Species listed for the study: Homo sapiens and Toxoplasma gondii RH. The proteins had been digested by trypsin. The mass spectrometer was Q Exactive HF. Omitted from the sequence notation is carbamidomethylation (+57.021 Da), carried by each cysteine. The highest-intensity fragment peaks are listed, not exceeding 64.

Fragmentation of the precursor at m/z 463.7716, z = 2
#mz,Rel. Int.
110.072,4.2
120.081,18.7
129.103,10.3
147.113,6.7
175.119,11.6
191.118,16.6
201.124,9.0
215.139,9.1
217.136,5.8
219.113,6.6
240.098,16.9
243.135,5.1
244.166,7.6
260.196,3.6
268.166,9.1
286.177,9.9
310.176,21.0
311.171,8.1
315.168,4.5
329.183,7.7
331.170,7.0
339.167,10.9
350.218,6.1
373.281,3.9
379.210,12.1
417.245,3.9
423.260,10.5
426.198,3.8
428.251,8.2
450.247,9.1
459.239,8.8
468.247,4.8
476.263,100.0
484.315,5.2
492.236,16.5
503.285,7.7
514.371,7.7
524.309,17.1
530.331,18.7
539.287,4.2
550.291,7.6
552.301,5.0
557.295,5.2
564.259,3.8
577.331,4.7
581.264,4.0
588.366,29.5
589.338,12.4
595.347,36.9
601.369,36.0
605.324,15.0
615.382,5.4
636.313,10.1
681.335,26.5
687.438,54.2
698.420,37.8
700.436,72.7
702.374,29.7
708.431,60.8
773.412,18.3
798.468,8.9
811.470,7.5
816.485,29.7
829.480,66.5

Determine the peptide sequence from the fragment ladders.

Given a precursor m/z of 463.7716 and a charge of 2+, the neutral mass equals 925.529 Da.

y series | from C-terminus | start H2O + H+ (19.018):
y1 147.113: +128.095 = K
y2 310.176: +163.063 = Y
y3 423.260: +113.084 = L/I
y4 524.309: +101.049 = T
y5 595.347: +71.038 = A
y6 708.431: +113.084 = L/I
Between the last y ion and the whole peptide (MH+): 218.10 = a gap that fits A + F (order open)

That gives <218.10>LATLYK; these steps do not settle the rest. Each L may be isoleucine.

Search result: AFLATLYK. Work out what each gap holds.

218.10 = AF (calculated 218.106)
Total: 925.527 Da calculated, 925.529 Da from the precursor.

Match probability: 99%
Ion assignments: 120.081 = F immonium, 129.103 = y1-18, 147.113 = y1, 191.118 = a2, 219.113 = b2, 310.176 = y2, 423.260 = y3, 428.251 = y7^2+, 524.309 = y4, 577.331 = y5-18, 595.347 = y5, 708.431 = y6